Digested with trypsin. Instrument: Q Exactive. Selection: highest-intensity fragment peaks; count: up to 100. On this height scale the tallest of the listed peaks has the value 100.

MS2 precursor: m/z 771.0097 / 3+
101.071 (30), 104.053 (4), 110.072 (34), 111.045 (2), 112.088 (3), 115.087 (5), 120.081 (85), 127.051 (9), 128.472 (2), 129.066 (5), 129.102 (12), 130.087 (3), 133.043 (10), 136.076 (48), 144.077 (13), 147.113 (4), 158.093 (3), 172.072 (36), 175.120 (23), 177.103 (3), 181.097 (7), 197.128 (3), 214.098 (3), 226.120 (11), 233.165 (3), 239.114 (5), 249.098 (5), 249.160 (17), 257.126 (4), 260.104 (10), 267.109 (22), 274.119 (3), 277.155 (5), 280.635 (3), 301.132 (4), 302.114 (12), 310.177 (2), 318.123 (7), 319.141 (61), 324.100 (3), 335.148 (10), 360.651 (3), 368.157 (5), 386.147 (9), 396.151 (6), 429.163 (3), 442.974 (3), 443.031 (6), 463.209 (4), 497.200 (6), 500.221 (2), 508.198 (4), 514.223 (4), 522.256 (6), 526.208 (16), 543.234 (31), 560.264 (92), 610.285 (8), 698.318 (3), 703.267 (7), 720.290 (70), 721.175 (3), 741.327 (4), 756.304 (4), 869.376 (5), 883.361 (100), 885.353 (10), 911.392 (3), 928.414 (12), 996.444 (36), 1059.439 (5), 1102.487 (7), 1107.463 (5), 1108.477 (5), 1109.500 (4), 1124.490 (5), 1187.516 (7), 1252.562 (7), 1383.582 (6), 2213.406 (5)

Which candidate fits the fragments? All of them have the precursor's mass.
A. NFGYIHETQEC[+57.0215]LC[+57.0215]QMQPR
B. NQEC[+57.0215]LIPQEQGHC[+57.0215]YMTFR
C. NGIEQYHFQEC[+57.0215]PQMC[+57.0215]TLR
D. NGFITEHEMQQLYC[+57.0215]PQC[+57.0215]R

Answer: D

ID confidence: confident, 99%
Peak assignments: 883.361 [y6+], 560.264 [y4+], 120.081 [immonium F], 720.290 [y5+], 319.141 [b3+], 136.076 [immonium Y], 996.444 [y7+], 172.072 [b2+], 110.072 [immonium H], 543.234 [y4-NH3+], 101.071 [immonium Q], 175.120 [y1+], 267.109 [internal EH], 249.160 [internal LY-CO], 526.208 [internal HEMQ], 144.077 [a2+], 928.414 [b8+], 302.114 [b3-NH3+], 226.120 [internal PQ], 335.148 [y2+], 133.043 [immonium C(cam)], 386.147 [internal C[+57.0215]PQ], 1187.516 [b10+], 703.267 [y5-NH3+], 1252.562 [y9+], 318.123 [y2-NH3+], 396.151 [internal EHE], 1383.582 [y10+], 497.200 [internal TEHE], 277.155 [internal LY], 239.114 [internal EH-CO], 1124.490 [y8+], 249.098 [internal EH-H2O], 368.157 [internal TEH], 1107.463 [y8-NH3+], 257.126 [internal QQ], 301.132 [b3-H2O+], 104.053 [immonium M], 463.209 [y3+], 360.651 [y5++], 911.392 [b8-NH3+], 324.100 [internal YC[+57.0215]], 158.093 [y1-NH3+], 280.635 [y4++], 112.088 [immonium R-NH3]